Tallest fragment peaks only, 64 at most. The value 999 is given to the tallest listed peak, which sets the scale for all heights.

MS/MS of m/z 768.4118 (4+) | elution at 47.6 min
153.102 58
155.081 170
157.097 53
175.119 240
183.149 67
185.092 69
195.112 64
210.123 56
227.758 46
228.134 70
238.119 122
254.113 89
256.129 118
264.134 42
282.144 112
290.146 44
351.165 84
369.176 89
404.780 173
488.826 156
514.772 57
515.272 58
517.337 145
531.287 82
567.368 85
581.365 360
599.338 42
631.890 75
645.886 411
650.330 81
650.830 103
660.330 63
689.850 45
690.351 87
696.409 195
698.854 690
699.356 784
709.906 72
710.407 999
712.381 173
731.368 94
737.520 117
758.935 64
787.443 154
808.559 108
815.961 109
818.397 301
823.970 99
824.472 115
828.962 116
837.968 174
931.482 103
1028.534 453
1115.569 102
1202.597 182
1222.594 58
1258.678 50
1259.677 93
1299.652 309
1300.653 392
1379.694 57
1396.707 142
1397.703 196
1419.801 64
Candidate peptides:
- [TMTpro]-K[TMTpro]APAGQEEPGTPPSSPLSAEQLDR [0.99]
PTMs: a TMTpro tag on the N-terminus and a TMTpro tag on K1
Elemental formula: C120[13C]14H218N32[15N]4O45
Precursor error: -1.5 ppm
Bonds covered: 21 of 23
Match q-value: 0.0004
Protein match: Uracil-DNA glycosylase (UNG, P13051)
Measured neutral mass: 3069.618 Da
Fragment assignments: y1 (175.119); y2 (290.146); y4 (531.287); y5 (660.330); y6 (731.368); y7 (818.397); y8 (931.482); y9 (1028.534); y9^2+ (514.772); y10 (1115.569); y11 (1202.597); y12 (1299.652); y12^2+ (650.330); y13 (1396.707); y13^2+ (698.854); b1 (737.520); b2 (808.559); b2^2+ (404.780); b4^2+ (488.826); b5^2+ (517.337); b6^2+ (581.365); b7^2+ (645.886); b8 (1419.801); b8^2+ (710.407); b9^2+ (758.935); b10^2+ (787.443); b11^2+ (837.968); y13-H2O^2+ (689.850); y13-NH3^2+ (690.351); b11-H2O^2+ (828.962); int. PG (155.081); int. PS-CO (157.097); int. PS (185.092); int. PP (195.112); int. PGT-H2O (238.119); int. PGT (256.129); int. PPS-H2O (264.134); int. PPS (282.144); int. PPSS (369.176); y9^2+ isotope (515.272); y12^2+ isotope (650.830); y13^2+ isotope (699.356); y12 isotope (1300.653); y13 isotope (1397.703)

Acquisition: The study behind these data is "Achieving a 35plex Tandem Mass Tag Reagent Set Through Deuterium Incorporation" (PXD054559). The biological source of the sample is Homo sapiens. Peptides were produced with trypsin as the protease. The peptide ions were fragmented by HCD.